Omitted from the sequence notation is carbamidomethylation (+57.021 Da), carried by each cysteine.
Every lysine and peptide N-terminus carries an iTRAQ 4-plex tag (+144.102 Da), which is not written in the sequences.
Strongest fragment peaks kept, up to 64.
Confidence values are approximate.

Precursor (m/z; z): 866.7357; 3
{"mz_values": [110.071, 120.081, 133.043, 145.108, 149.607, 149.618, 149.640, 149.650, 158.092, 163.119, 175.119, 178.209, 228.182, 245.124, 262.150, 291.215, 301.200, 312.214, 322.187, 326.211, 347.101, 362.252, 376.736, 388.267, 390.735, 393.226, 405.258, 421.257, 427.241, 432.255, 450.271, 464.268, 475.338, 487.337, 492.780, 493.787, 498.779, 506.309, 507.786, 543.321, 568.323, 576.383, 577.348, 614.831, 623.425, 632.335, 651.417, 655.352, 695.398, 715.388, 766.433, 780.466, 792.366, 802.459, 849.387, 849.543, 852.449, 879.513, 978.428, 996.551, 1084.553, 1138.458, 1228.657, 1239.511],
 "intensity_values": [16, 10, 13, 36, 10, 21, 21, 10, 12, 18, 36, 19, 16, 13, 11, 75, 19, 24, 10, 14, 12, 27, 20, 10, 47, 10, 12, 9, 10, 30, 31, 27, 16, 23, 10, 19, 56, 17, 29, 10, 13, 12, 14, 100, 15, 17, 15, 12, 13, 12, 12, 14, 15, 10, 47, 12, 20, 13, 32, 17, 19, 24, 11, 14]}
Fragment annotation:
175.119	y1 +R
262.150	y2 +S
432.255	y4 +AV
632.335	y6 +AE
792.366	y7 +C
849.387	y8 +G
978.428	y9 +E
1138.458	y10 +C
1239.511	y11 +T
651.417	b3 +PKH
326.211	b3^2
780.466	b4 +E
390.735	b4^2
464.268	b5^2 +F
507.786	b6^2 +S
1228.657	b8 +VD
614.831	b8^2
158.092	y1-NH3
245.124	y2-NH3
996.551	b6-H2O
498.779	b6-H2O^2
623.425	a3
347.101	int CEG
110.071	imm(H)
120.081	imm(F)
133.043	imm(C(cam))
145.108	tag ion
Best match: PKHEFSVDMTCEGCAEAVSR - 99%
Backbone bonds with an ion: 14 of 19 | Protein's organism: Mus musculus | Observed mass: 2597.185 Da

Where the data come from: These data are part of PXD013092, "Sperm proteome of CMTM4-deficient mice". Sample source (organism): Mus musculus. Sample conditions: material: sperm; itraq mix: Cmtm4 knockout and wild type. Protein cleavage by trypsin. Instrument | Q Exactive.